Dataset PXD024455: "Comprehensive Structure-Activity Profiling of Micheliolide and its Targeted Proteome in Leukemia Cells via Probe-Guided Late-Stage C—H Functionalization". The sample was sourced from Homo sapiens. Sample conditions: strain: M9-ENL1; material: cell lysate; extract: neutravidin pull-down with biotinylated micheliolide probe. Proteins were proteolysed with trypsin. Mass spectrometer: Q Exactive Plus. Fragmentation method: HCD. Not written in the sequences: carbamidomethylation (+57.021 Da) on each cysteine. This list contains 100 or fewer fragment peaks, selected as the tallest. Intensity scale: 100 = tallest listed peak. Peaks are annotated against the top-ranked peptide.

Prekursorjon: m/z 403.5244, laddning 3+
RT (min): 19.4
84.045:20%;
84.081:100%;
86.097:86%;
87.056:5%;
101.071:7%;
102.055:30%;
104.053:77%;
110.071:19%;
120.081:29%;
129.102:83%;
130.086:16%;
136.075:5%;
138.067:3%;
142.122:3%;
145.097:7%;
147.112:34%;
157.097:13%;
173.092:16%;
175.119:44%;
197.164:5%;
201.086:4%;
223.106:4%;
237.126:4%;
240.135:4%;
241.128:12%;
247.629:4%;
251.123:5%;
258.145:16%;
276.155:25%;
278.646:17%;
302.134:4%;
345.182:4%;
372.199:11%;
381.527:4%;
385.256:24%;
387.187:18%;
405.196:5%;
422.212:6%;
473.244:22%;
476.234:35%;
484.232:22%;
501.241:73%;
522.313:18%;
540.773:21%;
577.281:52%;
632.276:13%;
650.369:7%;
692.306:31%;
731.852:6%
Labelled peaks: {"147.112": "y1 +K", "276.155": "y2 +E", "405.196": "y3 +E", "476.234": "y4 +A", "577.281": "y5 +T", "372.199": "b3 +TRN", "501.241": "b4 +E", "251.123": "b4^2+", "632.276": "b5 +M", "129.102": "y1-H2O", "130.086": "y1-NH3", "258.145": "y2-H2O", "387.187": "y3-H2O", "241.128": "b2-NH3", "473.244": "a4", "302.134": "internal-TAE", "84.045": "E-H2O immonium", "84.081": "K-NH3 immonium", "87.056": "N immonium", "102.055": "E immonium", "104.053": "M immonium"}
Best hit: TRNEMTAEEK (high, 99%)
Chemical formula: C47H81N15O20S
Precursor error: +0.9 ppm
Matched intensity: 61%